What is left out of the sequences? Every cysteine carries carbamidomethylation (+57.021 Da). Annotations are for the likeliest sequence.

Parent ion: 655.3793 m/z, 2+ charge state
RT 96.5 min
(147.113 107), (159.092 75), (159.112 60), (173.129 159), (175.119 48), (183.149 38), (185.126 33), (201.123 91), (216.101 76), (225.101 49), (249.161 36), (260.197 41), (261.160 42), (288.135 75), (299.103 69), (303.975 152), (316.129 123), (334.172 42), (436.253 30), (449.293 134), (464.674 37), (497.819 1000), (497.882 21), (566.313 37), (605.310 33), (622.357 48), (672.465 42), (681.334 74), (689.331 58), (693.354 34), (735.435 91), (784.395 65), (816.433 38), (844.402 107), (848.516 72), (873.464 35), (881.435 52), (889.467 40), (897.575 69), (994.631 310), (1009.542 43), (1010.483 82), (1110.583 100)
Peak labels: 497.819 -> y(9)++; 994.631 -> y(9); 173.129 -> internal LS-CO; 449.293 -> y(8)++; 316.129 -> b(2); 147.113 -> y(1); 201.123 -> internal LS; 288.135 -> a(2); 159.092 -> imm. W; 897.575 -> y(8); 622.357 -> internal PPQLSV; 672.465 -> y(6); 260.197 -> y(2); 436.253 -> internal PPQL
Call: WEPPQLSVLIK
Match probability: 99%
Elemental formula: C63H100N14O16 | Matched intensity: 58% | Stretches of unproven order: W1-E2, P4-Q5, L6-L9
Likely interfering peptide: HFIPADYLESTEEFIR/3 at m/z 656.32, with 175.119 -> y(1); 681.334 -> b(6); 693.354 -> y(5); 844.402 -> b(7); 881.435 -> y(7); 1010.483 -> y(8)

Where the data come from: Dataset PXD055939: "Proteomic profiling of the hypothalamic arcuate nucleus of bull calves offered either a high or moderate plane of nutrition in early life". The biological source of the sample is Bos taurus. Tissue homogenised with beads, protein extracted and digested with the PreOmics iST kit; peptides in 3% acetonitrile/0.1% formic acid analysed by label-free nanoLC-MS/MS on an M-Class UPLC coupled to a Q Exactive HF-X; MaxQuant/Andromeda search. Sample details: material: hypothalamic arcuate nucleus. enzyme=trypsin. Tandem mass spectra were obtained by HCD.